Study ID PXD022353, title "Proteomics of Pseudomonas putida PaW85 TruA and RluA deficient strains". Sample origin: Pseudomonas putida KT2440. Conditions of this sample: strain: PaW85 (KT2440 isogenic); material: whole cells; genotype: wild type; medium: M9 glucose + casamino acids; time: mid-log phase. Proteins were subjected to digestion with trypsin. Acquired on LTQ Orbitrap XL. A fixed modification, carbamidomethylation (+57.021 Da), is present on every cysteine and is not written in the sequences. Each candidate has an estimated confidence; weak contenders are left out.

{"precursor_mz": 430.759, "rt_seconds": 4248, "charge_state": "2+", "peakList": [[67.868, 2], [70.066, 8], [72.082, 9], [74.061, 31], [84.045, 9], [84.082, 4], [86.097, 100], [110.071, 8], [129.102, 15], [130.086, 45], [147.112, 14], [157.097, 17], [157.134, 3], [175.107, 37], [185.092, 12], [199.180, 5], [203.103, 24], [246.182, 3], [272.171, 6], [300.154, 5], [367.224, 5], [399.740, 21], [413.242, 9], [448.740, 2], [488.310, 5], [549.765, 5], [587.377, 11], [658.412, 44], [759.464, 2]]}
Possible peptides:
1) TTAVELVK | near certain
Molecular formula: C38H69N9O13; Theoretical neutral mass: 859.5015 Da; Bonds covered: 6 of 7; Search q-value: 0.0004; Species: Pseudomonas putida; Measured neutral mass: 859.503 Da; Residues whose order the peaks leave open: E5-L6
Interpreted peaks: y1+ = 147.11, y2+ = 246.18, y4+ = 488.31, y5+ = 587.38, y6+ = 658.41, y7+ = 759.46, b2+ = 203.10, y1-H2O+ = 129.10, y1-NH3+ = 130.09, b2-H2O+ = 185.09, a1+ = 74.06, a2+ = 175.11, internal AVE = 300.15, internal AVEL = 413.24, imm. V = 72.08, imm. E-H2O = 84.05, imm. K-NH3 = 84.08, imm. L/I = 86.10